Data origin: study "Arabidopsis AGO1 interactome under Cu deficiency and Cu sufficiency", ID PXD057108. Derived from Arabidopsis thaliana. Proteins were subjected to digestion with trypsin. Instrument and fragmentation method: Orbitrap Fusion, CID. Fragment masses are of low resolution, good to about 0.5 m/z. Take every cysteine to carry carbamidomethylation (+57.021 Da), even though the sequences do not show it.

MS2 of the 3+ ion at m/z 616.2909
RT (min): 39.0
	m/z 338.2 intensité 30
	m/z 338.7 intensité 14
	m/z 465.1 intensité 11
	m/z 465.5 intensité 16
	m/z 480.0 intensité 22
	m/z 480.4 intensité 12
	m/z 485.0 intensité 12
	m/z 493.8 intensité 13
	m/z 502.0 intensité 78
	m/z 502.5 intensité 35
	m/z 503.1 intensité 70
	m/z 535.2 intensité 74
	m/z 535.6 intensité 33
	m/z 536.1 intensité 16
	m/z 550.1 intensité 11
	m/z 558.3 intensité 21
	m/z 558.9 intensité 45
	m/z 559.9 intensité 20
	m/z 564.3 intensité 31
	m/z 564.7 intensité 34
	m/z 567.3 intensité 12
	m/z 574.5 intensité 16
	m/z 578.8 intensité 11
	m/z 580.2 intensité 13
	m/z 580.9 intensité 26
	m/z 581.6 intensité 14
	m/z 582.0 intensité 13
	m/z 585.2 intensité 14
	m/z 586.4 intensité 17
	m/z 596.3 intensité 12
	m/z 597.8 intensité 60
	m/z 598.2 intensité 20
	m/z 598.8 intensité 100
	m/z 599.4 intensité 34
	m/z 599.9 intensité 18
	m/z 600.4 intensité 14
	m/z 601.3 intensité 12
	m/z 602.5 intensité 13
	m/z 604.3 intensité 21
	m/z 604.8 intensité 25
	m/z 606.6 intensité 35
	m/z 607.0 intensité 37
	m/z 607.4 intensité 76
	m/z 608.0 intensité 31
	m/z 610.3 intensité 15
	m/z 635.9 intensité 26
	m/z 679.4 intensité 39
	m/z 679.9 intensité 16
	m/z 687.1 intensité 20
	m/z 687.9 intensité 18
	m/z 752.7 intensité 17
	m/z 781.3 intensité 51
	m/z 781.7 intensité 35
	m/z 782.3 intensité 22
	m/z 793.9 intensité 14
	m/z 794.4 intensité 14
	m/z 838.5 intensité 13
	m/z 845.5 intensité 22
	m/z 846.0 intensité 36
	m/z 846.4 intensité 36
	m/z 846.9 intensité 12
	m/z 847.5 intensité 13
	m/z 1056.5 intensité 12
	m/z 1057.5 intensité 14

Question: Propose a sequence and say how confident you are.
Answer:
1. GVEGFSGGGIGSPMHQSSR (99%)

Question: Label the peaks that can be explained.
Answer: y9^2 = 493.8, y10^2 = 550.1, y11^2 = 578.8, y12^2 = 607.4, y13^2 = 635.9, y14^2 = 679.4, y15^2 = 752.7, y15^3 = 502.5, y16^2 = 781.3, y17^2 = 846.0, y17^3 = 564.3, y5-H2O = 596.3, precursor-H2O^3 = 610.3

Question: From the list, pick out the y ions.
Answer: y9, y10, y11, y12, y13, y14, y15, y16 and y17.

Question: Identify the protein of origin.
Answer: Protein MEI2-like 1 (ML1, Q8W4I9), residues 530 to 548; number of other genes with the same peptide: 3.

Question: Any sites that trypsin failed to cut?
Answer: No.